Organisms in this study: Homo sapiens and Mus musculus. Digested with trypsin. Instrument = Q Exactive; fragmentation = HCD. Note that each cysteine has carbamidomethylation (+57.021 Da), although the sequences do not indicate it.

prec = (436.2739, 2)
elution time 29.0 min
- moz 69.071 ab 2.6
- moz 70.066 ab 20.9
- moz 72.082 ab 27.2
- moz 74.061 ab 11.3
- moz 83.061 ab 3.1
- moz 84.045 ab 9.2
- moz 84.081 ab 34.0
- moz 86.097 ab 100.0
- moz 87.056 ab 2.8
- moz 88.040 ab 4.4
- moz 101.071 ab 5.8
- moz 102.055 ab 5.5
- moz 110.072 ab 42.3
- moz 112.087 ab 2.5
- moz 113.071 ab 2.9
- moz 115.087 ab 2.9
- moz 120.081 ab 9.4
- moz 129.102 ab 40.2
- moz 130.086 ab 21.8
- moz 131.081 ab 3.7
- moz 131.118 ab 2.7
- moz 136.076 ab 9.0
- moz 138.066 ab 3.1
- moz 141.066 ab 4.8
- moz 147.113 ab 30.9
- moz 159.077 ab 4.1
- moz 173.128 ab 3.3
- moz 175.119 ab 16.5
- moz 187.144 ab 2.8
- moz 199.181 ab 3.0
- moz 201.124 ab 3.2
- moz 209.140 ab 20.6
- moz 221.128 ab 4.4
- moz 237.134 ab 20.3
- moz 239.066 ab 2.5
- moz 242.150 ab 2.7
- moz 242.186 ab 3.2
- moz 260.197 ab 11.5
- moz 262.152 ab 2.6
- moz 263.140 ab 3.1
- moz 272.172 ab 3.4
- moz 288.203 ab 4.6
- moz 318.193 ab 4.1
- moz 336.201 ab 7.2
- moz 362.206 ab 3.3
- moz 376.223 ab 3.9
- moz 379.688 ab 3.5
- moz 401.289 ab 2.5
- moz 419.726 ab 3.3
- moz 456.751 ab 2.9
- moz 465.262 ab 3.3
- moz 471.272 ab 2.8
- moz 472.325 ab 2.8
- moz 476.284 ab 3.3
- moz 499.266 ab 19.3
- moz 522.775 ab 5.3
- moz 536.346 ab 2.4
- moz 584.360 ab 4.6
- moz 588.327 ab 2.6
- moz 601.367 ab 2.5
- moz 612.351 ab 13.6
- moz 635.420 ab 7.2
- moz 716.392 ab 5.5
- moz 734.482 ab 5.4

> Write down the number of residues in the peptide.
Peptide length = 7 residues.

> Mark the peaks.
72.08 immonium V, 84.08 immonium K-NH3, 86.10 immonium L/I, 110.07 immonium H, 129.10 y1-H2O, 130.09 y1-NH3, 136.08 immonium Y, 147.11 y1, 209.14 a2, 237.13 b2, 242.19 y2-H2O, 260.20 y2, 263.14 internal VY, 318.19 b3-H2O, 336.20 b3, 362.21 internal VVY, 376.22 internal VYI, 471.27 a4, 499.27 b4, 536.35 y4, 612.35 b5, 734.48 y6

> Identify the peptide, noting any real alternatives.
HVVYILK, 0.98

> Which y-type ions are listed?
y1, y2, y4 and y6.